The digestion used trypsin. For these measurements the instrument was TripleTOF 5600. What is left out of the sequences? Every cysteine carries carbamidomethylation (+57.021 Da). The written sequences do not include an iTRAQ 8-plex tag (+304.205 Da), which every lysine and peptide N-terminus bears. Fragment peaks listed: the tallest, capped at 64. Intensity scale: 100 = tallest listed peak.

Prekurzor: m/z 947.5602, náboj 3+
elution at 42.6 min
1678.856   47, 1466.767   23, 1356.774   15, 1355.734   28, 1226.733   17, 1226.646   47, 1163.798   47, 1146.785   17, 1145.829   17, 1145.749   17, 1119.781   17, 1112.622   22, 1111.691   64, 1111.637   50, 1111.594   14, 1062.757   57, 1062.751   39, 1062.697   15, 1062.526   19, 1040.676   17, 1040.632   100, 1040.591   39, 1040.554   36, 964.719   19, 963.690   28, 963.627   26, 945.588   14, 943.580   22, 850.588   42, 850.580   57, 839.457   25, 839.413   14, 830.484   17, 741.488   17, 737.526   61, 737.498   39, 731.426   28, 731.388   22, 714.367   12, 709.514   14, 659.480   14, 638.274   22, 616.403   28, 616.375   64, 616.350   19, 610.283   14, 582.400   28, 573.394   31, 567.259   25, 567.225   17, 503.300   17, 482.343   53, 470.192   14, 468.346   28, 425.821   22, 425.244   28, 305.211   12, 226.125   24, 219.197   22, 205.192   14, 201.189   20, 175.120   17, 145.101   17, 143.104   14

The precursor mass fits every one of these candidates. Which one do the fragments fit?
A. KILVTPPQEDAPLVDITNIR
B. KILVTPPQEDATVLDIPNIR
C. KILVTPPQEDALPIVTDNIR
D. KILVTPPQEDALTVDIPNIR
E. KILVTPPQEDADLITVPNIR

A, which is KILVTPPQEDAPLVDITNIR. Counting the matched b and y ions gives 15 for A, 12 for B, 13 for C, 12 for D and 12 for E.

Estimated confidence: high, 99%
Ion assignments: y1 at 175.120, y4 at 503.300, y5 at 616.375, y7 at 830.484, y9 at 1040.591, y10 at 1111.637, y12 at 1355.734, y15^2 at 839.457, b1 at 737.526, b2 at 850.588, b3 at 963.690, b3^2 at 482.343, b4 at 1062.751, b5 at 1163.798, b5^2 at 582.400, y6-NH3 at 714.367, y13-NH3 at 1466.767, b5-NH3 at 1146.785, b5-H2O^2 at 573.394, a1 at 709.514, int PQED at 470.192, whole tag at 305.211